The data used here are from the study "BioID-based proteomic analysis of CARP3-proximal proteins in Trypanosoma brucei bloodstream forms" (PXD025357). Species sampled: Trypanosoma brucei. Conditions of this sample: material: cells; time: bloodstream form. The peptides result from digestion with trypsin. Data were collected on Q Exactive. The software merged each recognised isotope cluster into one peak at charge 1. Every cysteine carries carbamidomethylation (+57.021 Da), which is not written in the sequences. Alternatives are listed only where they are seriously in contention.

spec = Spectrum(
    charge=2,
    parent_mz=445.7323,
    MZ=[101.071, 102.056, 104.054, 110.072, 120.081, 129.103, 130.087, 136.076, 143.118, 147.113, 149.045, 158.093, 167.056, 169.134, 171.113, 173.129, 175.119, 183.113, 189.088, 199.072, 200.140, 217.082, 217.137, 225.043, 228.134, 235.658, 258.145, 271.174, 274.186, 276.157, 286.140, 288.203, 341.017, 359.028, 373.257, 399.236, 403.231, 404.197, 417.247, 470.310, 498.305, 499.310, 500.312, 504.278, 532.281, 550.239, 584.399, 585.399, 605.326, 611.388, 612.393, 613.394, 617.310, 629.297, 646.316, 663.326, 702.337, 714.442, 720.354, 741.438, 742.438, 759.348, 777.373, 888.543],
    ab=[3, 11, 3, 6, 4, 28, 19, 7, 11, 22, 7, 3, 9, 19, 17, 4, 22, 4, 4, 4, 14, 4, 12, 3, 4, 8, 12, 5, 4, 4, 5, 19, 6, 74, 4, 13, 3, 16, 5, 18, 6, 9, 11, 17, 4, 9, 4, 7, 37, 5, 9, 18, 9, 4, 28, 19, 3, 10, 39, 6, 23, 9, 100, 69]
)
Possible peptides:
1) LGDTSEIR, 0.99
Modified residues: none
Explained intensity: 36%
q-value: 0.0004
Measured neutral mass: 889.450 Da
Order not fixed by the main ion series: none
Peaks accounted for:
  102.056 imm(E)
  143.118 a2
  158.093 y1-NH3
  171.113 b2
  175.119 y1
  258.145 a3
  271.174 y2-NH3
  286.140 b3
  288.203 y2
  399.236 y3-H2O
  417.247 y3
  504.278 y4
  605.326 y5
  702.337 y6-H2O
  720.354 y6
  777.373 y7